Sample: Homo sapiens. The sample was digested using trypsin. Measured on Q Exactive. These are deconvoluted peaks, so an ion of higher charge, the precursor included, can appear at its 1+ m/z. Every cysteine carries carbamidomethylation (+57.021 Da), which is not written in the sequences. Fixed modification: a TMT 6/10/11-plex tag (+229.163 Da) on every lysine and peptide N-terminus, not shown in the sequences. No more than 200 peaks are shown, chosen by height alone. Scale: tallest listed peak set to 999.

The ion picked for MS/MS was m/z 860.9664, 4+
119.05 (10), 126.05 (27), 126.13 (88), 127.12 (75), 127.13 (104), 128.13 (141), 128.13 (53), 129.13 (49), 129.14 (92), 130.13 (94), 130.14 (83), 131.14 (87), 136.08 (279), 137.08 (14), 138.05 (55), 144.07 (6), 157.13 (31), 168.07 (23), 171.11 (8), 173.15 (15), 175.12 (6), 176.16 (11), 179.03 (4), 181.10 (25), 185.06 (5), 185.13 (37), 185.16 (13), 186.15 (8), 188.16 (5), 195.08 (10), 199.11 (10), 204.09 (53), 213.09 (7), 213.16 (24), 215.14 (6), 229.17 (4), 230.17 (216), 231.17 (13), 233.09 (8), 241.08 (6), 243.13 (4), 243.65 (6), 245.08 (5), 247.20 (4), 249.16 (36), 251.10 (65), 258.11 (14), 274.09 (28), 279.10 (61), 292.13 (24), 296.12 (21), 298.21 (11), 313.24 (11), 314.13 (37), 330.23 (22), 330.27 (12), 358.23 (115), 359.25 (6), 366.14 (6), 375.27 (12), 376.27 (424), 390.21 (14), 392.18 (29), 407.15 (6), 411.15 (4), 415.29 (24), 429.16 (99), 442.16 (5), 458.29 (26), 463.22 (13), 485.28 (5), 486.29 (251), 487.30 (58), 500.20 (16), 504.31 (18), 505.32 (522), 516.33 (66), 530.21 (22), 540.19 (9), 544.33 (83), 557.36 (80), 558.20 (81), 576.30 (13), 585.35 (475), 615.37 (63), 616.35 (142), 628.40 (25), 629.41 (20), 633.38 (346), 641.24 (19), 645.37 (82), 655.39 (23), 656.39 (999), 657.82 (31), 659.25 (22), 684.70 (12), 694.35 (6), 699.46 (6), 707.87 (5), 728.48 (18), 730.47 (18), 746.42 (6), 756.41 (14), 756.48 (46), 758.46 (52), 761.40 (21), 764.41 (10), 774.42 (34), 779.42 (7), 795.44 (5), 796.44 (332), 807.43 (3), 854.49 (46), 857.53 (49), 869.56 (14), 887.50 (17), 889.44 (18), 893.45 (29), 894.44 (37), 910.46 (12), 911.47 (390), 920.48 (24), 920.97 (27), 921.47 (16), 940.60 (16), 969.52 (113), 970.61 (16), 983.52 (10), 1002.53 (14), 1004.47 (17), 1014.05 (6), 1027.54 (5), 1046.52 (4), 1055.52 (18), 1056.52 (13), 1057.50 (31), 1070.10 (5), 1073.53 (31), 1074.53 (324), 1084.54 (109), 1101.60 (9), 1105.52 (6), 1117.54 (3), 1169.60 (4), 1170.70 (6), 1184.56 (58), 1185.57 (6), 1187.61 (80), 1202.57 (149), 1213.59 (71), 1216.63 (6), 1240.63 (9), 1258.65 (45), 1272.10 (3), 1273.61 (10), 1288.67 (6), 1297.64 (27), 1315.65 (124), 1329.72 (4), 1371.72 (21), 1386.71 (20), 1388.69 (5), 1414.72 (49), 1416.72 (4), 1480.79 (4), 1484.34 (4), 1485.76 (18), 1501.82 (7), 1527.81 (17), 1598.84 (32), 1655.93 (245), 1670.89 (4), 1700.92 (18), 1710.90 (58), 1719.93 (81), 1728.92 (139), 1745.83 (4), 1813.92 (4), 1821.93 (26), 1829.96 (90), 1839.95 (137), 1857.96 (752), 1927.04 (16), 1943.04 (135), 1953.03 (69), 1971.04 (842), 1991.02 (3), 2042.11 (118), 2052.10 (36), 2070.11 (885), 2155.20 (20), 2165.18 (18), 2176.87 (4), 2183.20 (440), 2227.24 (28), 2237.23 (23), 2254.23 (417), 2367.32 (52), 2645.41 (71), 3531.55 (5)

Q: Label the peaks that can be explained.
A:
376.27: y1
505.32: y2
633.38: y3
796.44: y4
911.47: y5
1074.53: y6
1187.61: y7
1258.65: y8
358.23: b1
486.29: b2
585.35: b3
656.39: b4
854.49: b6
969.52: b7
1084.54: b8
1213.59: b9
1728.92: b12
1857.96: b13
1971.04: b14
2070.11: b15
2183.20: b16
2254.23: b17
2367.32: b18
2645.41: b20
359.25: y1-NH3
487.30: y2-H2O
615.37: y3-H2O
616.35: y3-NH3
779.42: y4-NH3
390.21: y4-NH3(2+)
893.45: y5-H2O
894.44: y5-NH3
1057.50: y6-NH3
1169.60: y7-H2O
1240.63: y8-H2O
1710.90: b12-H2O
1839.95: b13-H2O
920.48: b13-H2O(2+)
1953.03: b14-H2O
2052.10: b15-H2O
2165.18: b16-H2O
330.23: a1
458.29: a2
557.36: a3
628.40: a4
1700.92: a12
1829.96: a13
1943.04: a14
2042.11: a15
2155.20: a16
157.13: int(LA-CO)
171.11: int(VA)
181.10: int(PT-H2O)
185.13: int(LA)
185.16: int(LV-CO)
199.11: int(PT)
213.16: int(LV)
215.14: int(EL-CO)
243.13: int(EL)
245.08: int(DE)
251.10: int(YD-CO)
258.11: int(QE)
279.10: int(YD)
292.13: int(YQ)
296.12: int(PTD-H2O)
298.21: int(LAL)
314.13: int(PTD)
392.18: int(LYD)
407.15: int(DYQ)
415.29: int(GK)
429.16: int(PTDD)
442.16: int(YDY)
463.22: int(ALYD)
516.33: int(TGK)
544.33: int(GKE)
558.20: int(PTDDE)
645.37: int(ETGK)
659.25: int(PTDDET)
699.46: int(KELV)
136.08: imm. Y
230.17: intact tag
126.13: reporter
127.12: reporter
127.13: reporter
128.13: reporter
128.13: reporter
129.13: reporter
129.14: reporter
130.13: reporter
130.14: reporter
131.14: reporter
137.08: imm. Y M+1
231.17: intact tag M+1

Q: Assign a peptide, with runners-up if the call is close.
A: QQVAPTDDETGKELVLALYDYQEK
Probability correct: 99%
Not ruled out: -

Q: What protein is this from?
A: Spectrin alpha chain, non-erythrocytic 1 (SPTAN1, Q13813), residues 958 to 981.

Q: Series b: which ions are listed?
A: b1, b2, b3, b4, b6, b7, b8, b9, b12, b13, b14, b15, b16, b17, b18 and b20.

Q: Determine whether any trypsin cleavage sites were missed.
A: Yes, 1; the enzyme did not cut after K12.